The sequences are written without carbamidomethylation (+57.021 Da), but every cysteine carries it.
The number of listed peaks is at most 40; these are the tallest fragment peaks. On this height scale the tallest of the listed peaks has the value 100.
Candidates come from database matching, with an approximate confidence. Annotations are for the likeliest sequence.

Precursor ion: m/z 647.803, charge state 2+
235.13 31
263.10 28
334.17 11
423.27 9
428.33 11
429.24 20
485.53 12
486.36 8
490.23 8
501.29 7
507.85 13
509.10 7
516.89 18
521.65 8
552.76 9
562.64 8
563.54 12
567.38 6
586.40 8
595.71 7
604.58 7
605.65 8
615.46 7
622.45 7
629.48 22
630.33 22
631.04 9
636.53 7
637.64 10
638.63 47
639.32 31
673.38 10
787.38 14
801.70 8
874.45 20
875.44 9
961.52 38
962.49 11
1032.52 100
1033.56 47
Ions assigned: 423.27 y(3); 586.40 y(4); 673.38 y(5); 787.38 y(6); 874.45 y(7); 961.52 y(8); 1032.52 y(9); 516.89 y(9)^2; 263.10 b(2); 334.17 b(3); 622.45 b(6); 507.85 y(9)-H2O^2; 490.23 b(5)-H2O; 235.13 a(2); 638.63 parent-H2O^2; 875.44 y(7)+i; 962.49 y(8)+i; 1033.56 y(9)+i
Proposed sequence: YVASSNSYTFR
Est. probability: 0.99
Runners-up: none close
Formula: C58H83N15O19
Cleavages seen: 7 of 10
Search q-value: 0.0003
Protein match: MHD domain-containing protein (CHLRE_02g146600v5, A0A2K3E3P6)
Location: 475-485
Taxon: Chlamydomonas reinhardtii

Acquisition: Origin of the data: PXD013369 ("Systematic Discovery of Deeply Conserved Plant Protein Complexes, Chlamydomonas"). Origin (species): Chlamydomonas reinhardtii. Conditions of this sample: run type: fraction series; strain: UTEX 2337 (cell wall-less); material: whole cells; extract: nuclear extract (CelLytic PN kit); method: size exclusion fractionation (BioSep-SEC-s4000), Orbitrap Fusion; fraction: 34. Enzyme: trypsin. Expect fragment mass errors of up to 0.5 m/z.